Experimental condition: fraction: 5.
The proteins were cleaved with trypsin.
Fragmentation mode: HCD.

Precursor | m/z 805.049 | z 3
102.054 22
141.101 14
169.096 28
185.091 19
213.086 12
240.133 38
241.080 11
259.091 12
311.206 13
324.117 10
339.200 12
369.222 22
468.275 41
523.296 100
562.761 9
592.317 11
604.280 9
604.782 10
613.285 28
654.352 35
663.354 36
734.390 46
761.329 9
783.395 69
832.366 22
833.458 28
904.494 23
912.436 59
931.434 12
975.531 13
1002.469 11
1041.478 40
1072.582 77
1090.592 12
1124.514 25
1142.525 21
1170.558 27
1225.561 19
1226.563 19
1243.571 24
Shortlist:
#1 [TMTpro]-YWEEETTPAAVAAS[Phospho]PGPPR | 0.99
Mods: a TMTpro tag on the N-terminus and phosphorylation on S14 | Formula: C99[13C]7H159N24[15N]2O36P | Calculated mass: 2412.1323 Da | Matched intensity: 88%
Fragment ions: {"369.22": "y3+", "523.30": "y5+", "761.33": "y7+", "832.37": "y8+", "931.43": "y9+", "1002.47": "y10+", "1170.56": "y12+", "468.28": "b1+", "654.35": "b2+", "783.40": "b3+", "912.44": "b4+", "1041.48": "b5+", "1142.53": "b6+", "1243.57": "b7+", "592.32": "y6-H3PO4+", "663.35": "y7-H3PO4+", "734.39": "y8-H3PO4+", "833.46": "y9-H3PO4+", "904.49": "y10-H3PO4+", "975.53": "y11-H3PO4+", "1072.58": "y12-H3PO4+", "1124.51": "b6-H2O+", "1225.56": "b7-H2O+", "141.10": "int. PA-CO", "169.10": "int. PA", "240.13": "int. PAA", "241.08": "int. EE-H2O", "259.09": "int. EE", "339.20": "int. PAAV", "102.05": "imm E", "1226.56": "b7-H2O+ isotope"}